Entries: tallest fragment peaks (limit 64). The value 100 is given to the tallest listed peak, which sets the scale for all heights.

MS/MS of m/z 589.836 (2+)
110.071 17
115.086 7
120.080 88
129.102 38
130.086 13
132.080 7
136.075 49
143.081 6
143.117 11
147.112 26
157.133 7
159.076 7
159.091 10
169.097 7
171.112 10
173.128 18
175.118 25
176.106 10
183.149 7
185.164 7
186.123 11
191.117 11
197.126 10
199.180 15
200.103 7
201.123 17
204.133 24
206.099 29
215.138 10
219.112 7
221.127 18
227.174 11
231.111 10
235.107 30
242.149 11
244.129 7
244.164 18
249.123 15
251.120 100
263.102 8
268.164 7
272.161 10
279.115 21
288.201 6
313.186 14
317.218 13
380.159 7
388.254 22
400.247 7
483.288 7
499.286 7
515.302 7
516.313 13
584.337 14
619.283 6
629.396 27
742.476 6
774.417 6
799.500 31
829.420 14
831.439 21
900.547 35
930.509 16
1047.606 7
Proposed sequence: MFTGIIQAIGK, 0.99
Chemical formula: C54H91N13O14S | Intensity explained: 60% | Bond coverage: 10 of 10 | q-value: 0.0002 | Measured neutral mass: 1177.657 Da | Order taken from the database: none
Assignments:
120.080 → Imm-F
129.102 → y1-H2O
130.086 → y1-NH3
143.117 → int. GI-CO
147.112 → y1
159.076 → int. TG
171.112 → int. GI
186.123 → y2-H2O
199.180 → int. II-CO
200.103 → int. QA
204.133 → y2
221.127 → int. FT-CO
227.174 → int. II
231.111 → int. FT-H2O
242.149 → int. IQ
249.123 → int. FT
251.120 → a2
272.161 → int. TGI
279.115 → b2
313.186 → int. IQA
317.218 → y3
380.159 → b3
388.254 → y4
499.286 → y5-NH3
515.302 → y10-H2O²⁺
516.313 → y5
629.396 → y6
742.476 → y7
799.500 → y8
900.547 → y9
1047.606 → y10

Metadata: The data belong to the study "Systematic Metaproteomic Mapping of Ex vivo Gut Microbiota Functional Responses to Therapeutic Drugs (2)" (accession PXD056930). Recorded for this sample: organism: human gut metagenome; material: feces (ex vivo cultured gut microbiota). Protein digestion was performed with trypsin. The peptide ions were fragmented by HCD; the mass spectrometer was Orbitrap Exploris 480.